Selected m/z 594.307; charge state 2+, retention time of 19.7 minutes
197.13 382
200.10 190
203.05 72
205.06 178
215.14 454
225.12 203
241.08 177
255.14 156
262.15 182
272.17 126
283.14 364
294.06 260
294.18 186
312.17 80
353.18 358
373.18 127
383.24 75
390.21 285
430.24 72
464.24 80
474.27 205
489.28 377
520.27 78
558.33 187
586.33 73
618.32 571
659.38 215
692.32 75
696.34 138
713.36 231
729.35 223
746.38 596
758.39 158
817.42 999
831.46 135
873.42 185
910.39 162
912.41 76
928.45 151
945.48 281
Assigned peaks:
200.10 QA internal
215.14 a2
225.12 b2-H2O
262.15 y2
353.18 b3-H2O
373.18 y3-NH3
390.21 y3
464.24 y8-H2O²⁺
489.28 y4
618.32 y5
729.35 y6-NH3
746.38 y6
817.42 y7
928.45 y8-NH3
945.48 y8
Leading candidate: ELQAQEVQSR
Estimated confidence: near certain
Modifications: none
Elemental formula: C48H82N16O19
Theoretical neutral mass: 1186.5942 Da
Bond coverage: 7 of 9
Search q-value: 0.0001
Measured neutral mass: 1186.599 Da
Residues the ladder does not order: E1-L2, S9-R10

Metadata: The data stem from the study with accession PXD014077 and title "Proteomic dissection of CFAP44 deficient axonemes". Derived from Leishmania mexicana MHOM/GT/2001/U1103. The digestion used trypsin. Peptides were fragmented with HCD and the spectra were recorded on Q Exactive.